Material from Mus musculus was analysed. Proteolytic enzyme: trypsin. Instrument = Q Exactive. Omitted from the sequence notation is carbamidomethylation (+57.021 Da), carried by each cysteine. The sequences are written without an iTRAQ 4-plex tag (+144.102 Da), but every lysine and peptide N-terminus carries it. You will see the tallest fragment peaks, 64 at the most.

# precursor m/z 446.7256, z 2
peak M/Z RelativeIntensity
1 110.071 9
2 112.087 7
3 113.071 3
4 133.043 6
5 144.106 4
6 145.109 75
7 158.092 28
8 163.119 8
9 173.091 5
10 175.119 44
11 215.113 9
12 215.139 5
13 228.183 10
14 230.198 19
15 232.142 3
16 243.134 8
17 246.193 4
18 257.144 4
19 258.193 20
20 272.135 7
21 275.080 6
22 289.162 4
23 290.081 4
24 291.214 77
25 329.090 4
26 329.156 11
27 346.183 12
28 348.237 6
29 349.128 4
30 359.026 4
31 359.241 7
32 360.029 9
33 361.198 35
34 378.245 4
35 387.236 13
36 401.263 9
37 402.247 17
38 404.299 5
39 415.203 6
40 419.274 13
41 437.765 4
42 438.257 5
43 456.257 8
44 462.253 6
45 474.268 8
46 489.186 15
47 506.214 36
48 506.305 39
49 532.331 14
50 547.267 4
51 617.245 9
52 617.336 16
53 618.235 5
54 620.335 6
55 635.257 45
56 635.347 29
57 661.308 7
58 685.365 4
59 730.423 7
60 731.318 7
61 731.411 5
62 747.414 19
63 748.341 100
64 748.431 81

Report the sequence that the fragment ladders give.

The precursor, m/z 446.7256 with charge state 2+, has neutral mass 891.437 Da.

The y series goes from the C-terminus, and its starting value is water plus a proton (19.018):
y1 175.119: +156.101 = R
y2 232.142: +57.023 = G
y3 289.162: +57.020 = G
y4 346.183: +57.021 = G
y5 506.214: +160.031 = C(+57.02)
y6 635.257: +129.043 = E
Taking the last y ion from MH+ leaves 257.19 = L/I with the terminal +144.10

The b ions, taken from the N-terminus, build up from a proton (1.007):
b1 258.193: +257.186 = L/I with the terminal +144.10
b2 387.236: +129.043 = E
b3 547.267: +160.031 = C(+57.02)
b 661.308: +114.041 = possibly N, or G + G
Remaining mass between the last b ion and MH+ - H2O: 213.13 = a gap, perhaps G + R, or N + V

The assignment is LECGGGR, and calculation gives its mass as 891.435 Da. These steps cannot tell L from I.

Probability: 99%
Fragment ions:
  175.119 y1
  232.142 y2
  289.162 y3
  346.183 y4
  506.214 y5
  635.257 y6
  258.193 b1
  387.236 b2
  547.267 b3
  661.308 b5
  158.092 y1-NH3
  215.113 y2-NH3
  272.135 y3-NH3
  329.156 y4-NH3
  489.186 y5-NH3
  617.245 y6-H2O
  618.235 y6-NH3
  230.198 a1
  359.241 a2
  275.080 internal CGG
  112.087 imm(R-NH3)
  133.043 imm(C(cam))
  145.109 whole tag